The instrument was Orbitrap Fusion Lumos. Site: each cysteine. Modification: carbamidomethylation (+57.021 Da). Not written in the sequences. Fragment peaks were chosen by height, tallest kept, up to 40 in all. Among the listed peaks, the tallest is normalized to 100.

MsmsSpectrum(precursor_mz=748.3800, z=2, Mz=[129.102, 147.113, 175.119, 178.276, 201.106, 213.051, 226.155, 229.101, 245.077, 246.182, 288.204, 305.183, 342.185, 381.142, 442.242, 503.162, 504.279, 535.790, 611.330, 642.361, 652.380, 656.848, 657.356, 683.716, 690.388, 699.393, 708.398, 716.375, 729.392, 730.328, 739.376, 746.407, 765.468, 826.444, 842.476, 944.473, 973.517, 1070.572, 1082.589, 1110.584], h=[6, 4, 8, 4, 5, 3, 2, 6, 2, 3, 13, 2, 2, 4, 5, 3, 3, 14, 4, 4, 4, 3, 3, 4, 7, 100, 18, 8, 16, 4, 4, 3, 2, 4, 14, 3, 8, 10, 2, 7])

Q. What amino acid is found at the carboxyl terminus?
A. Arginine (R).

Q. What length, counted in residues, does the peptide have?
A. Residue count: 12.

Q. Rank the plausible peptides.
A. LAIRES[Phospho]IESEIR
Probability correct: 99%

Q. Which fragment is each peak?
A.
m/z 175.119: y1
m/z 288.204: y2
m/z 504.279: y4
m/z 652.380: b6-H3PO4
m/z 699.393: p-H3PO4++
m/z 729.392: y6-NH3
m/z 739.376: p-H2O++
m/z 746.407: y6
m/z 765.468: b7-H3PO4
m/z 944.473: y8-H3PO4
m/z 1110.584: b10-H3PO4